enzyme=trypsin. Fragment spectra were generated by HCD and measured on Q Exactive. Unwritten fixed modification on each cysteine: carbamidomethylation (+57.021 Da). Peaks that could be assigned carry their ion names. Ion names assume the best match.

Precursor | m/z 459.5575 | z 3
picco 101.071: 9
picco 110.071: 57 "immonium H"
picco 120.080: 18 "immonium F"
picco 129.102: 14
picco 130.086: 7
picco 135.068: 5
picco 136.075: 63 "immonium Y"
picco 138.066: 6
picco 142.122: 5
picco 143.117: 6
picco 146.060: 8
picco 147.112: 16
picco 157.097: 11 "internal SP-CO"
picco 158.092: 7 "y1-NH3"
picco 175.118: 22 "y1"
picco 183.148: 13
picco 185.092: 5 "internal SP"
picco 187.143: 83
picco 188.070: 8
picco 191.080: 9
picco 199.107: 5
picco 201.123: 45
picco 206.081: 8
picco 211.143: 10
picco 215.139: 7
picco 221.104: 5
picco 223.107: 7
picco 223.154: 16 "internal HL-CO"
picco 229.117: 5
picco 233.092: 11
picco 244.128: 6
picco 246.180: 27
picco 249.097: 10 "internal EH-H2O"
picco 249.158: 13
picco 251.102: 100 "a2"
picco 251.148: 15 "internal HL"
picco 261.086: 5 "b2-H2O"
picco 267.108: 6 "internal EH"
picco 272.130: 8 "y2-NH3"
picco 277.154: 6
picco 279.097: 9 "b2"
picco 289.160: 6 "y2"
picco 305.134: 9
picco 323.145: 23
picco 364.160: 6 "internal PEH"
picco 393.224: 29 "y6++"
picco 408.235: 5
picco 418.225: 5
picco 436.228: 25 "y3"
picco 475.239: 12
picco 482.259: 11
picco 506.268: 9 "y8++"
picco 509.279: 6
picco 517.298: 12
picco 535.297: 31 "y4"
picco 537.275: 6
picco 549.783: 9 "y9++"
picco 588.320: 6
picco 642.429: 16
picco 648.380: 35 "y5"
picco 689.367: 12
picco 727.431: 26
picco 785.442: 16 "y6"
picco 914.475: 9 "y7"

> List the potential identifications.
DYSPEHLVFNR
Estimated probability: 99%
Further peaks fit a co-eluting peptide: TINAHIPIVGDVK, 3+, precursor 459.60. Ions: 147.112 is y1 | 215.139 is b2 | 246.180 is y2 | 418.225 is y4 | 517.298 is y5 | 537.275 is b5 | 727.431 is y7